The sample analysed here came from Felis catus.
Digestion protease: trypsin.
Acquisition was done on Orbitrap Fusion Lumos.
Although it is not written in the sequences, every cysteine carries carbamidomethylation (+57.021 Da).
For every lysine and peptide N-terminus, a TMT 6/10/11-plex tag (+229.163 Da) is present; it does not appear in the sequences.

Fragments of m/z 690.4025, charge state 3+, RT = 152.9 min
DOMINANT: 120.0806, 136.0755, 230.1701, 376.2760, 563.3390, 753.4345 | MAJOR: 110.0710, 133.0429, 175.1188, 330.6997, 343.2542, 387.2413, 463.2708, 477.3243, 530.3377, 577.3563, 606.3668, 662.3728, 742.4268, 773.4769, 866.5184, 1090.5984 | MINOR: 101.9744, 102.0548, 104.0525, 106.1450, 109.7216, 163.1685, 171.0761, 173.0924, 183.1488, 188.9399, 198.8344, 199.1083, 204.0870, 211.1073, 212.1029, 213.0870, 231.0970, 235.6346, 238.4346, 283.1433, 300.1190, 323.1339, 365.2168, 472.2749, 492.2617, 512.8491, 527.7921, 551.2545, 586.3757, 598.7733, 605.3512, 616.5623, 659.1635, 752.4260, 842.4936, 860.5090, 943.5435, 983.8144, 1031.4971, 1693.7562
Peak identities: y1 = 376.2760 | y2 = 477.3243 | y3 = 606.3668 | y4 = 753.4345 | y5 = 866.5184 | y8++ = 605.3512 | b3 = 563.3390 | b5 = 773.4769 | b6 = 860.5090 | b8 = 1090.5984 | b6-H2O = 842.4936 | b7-H2O = 943.5435 | imm. E = 102.0548 | imm. F = 120.0806 | whole tag = 230.1701
Peptide: FSVPLSTELIFETK [0.99]
Formula: C92[13C]8H159N17[15N]2O27 | Calculated monoisotopic mass: 2068.1862 Da | Bond coverage: 9 of 13 | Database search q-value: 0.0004 | Measured neutral mass: 2068.186 Da